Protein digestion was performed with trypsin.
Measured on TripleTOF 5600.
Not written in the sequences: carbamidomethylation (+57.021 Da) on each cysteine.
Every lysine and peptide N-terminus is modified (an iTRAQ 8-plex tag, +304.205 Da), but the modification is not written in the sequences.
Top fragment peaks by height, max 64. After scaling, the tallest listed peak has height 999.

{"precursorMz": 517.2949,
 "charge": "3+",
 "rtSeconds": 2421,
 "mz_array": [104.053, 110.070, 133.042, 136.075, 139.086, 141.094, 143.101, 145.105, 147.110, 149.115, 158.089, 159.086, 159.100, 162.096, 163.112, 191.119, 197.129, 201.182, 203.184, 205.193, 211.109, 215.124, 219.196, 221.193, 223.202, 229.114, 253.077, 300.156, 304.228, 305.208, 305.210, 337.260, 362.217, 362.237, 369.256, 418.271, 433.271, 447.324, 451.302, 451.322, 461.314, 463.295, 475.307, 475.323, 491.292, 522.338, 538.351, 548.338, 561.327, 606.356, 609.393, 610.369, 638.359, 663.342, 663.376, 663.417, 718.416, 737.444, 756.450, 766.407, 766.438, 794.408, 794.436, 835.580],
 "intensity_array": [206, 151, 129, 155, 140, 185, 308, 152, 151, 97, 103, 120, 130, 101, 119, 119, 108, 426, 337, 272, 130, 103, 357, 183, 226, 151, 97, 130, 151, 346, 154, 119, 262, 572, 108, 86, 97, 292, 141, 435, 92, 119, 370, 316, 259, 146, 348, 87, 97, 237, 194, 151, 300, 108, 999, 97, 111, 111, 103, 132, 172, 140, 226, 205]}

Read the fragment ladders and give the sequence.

The precursor is at m/z 517.2949, its charge is 3+, and its neutral mass is 1548.863 Da.

For the y series, read from the C-terminus and start from water plus a proton (19.018):
y1 451.322: +432.304 = K(+304.21)
y2 538.351: +87.029 = S
y3 609.393: +71.042 = A
y4 756.450: +147.057 = F
MH+ exceeds the last y ion by 793.42, corresponding to a stretch that the mass alone does not identify

b series, read from the N-terminus, starting from a proton (1.007):
b1 362.237: +361.230 = G with the terminal +304.21
b2 475.323: +113.086 = L/I
b3 606.356: +131.033 = M
b4 663.376: +57.020 = G
b5 794.408: +131.032 = M

The peptide GIMGMFASK is the match, with a theoretical mass of 1548.862 Da. The masses do not tell L from I, so that choice is not read from the ladders.

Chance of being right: 99%
Ion assignments: b4 = 663.376 | b1 = 362.237 | y1 = 451.322 | y2 = 538.351 | b2 = 475.323 | a2 = 447.324 | b3 = 606.356 | imm(M) = 104.053 | y3 = 609.393 | b5 = 794.408 | y4 = 756.450